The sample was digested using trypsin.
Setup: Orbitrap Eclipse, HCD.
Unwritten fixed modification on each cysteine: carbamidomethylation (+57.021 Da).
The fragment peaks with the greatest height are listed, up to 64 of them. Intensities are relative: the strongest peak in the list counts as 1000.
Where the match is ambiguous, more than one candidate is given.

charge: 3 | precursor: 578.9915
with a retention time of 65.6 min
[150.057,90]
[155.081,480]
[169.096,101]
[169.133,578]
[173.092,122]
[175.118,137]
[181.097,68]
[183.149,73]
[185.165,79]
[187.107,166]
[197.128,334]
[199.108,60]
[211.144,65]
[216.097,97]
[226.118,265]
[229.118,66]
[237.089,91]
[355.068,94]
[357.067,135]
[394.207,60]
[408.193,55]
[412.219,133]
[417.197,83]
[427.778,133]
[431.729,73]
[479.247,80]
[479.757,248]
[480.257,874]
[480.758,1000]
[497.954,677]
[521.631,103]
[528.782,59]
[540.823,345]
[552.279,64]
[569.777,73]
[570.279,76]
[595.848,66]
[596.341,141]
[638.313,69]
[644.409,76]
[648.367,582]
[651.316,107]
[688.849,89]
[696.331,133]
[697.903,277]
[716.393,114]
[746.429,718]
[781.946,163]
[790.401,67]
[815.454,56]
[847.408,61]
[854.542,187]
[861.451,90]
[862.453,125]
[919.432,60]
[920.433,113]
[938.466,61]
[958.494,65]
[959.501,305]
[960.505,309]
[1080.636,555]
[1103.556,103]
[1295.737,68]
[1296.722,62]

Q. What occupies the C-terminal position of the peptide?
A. Arginine, symbol R.

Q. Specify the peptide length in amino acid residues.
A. The peptide is 16 residues long.

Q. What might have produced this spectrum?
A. ATAPVSQPEPIKELVR (99%)

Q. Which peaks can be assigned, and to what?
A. b2-H2O = 155.08; b2 = 173.09; y1 = 175.12; b3-H2O = 226.12; int PVSQ = 412.22; y7++ = 427.78; y13+++ = 497.95; y14+++ = 521.63; y9++ = 540.82; y10-H2O++ = 595.85; y10-NH3++ = 596.34; b7-NH3 = 638.31; y5 = 644.41; y11++ = 648.37; y12++ = 697.90; y13++ = 746.43; y14++ = 781.95; y7 = 854.54; y9 = 1080.64; y11 = 1295.74